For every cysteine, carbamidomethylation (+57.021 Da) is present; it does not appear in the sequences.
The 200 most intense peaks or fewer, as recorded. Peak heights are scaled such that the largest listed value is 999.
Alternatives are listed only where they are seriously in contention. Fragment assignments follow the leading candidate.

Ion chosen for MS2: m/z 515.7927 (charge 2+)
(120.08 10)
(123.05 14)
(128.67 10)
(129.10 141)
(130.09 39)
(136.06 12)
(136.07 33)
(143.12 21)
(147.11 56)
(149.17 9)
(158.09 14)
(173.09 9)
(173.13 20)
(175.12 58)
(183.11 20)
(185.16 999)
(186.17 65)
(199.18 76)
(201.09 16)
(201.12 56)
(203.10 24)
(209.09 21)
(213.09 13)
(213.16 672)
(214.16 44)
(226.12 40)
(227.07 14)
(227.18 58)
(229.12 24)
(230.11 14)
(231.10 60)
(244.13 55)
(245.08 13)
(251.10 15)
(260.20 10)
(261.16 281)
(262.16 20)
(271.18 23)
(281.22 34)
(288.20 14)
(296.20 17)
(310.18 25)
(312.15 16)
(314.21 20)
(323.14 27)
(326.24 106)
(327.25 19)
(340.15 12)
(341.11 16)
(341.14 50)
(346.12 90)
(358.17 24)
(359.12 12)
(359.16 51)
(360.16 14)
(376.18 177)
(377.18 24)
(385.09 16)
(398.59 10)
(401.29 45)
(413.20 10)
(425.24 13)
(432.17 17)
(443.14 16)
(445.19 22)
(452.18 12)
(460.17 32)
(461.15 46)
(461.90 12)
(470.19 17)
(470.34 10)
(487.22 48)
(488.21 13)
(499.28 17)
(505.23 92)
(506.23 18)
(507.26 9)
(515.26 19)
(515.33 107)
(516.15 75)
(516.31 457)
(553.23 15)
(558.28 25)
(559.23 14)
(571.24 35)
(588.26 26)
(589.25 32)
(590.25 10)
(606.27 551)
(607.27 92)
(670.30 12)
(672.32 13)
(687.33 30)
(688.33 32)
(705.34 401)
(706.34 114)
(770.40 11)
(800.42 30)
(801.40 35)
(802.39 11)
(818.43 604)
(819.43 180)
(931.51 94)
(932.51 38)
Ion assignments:
* 147.11 = y1
* 261.16 = y2
* 376.18 = y3
* 505.23 = y4
* 606.27 = y5
* 705.34 = y6
* 818.43 = y7
* 931.51 = y8
* 213.16 = b2
* 326.24 = b3
* 129.10 = y1-H2O
* 130.09 = y1-NH3
* 244.13 = y2-NH3
* 358.17 = y3-H2O
* 359.16 = y3-NH3
* 487.22 = y4-H2O
* 588.26 = y5-H2O
* 589.25 = y5-NH3
* 687.33 = y6-H2O
* 800.42 = y7-H2O
* 801.40 = y7-NH3
* 185.16 = a2
* 173.13 = VT-CO internal
* 183.11 = VT-H2O internal
* 199.18 = LL-CO internal
* 201.12 = VT internal
* 203.10 = TE-CO internal
* 213.09 = TE-H2O internal
* 227.07 = ED-H2O internal
* 227.18 = LL internal
* 231.10 = TE internal
* 245.08 = ED internal
* 296.20 = LVT-H2O internal
* 314.21 = LVT internal
* 346.12 = TED internal
* 445.19 = VTED internal
* 460.17 = TEDN internal
* 186.17 = a2 iso1
* 214.16 = b2 iso1
* 262.16 = y2 iso1
* 327.25 = b3 iso1
* 360.16 = y3-NH3 iso1
* 377.18 = y3 iso1
* 506.23 = y4 iso1
* 607.27 = y5 iso1
* 706.34 = y6 iso1
* 819.43 = y7 iso1
* 932.51 = y8 iso1
Potential peptides:
- VLLVTEDNK - 99%
Mods: none
Monoisotopic mass: 1029.5706 Da
Mass error: +0.2 ppm
Intensity explained: 77%
Neutral mass: 1029.571 Da
Stretches of unproven order: none

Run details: The peptides come from proteins digested with trypsin. Instrument: Q Exactive HF (fragmentation by HCD).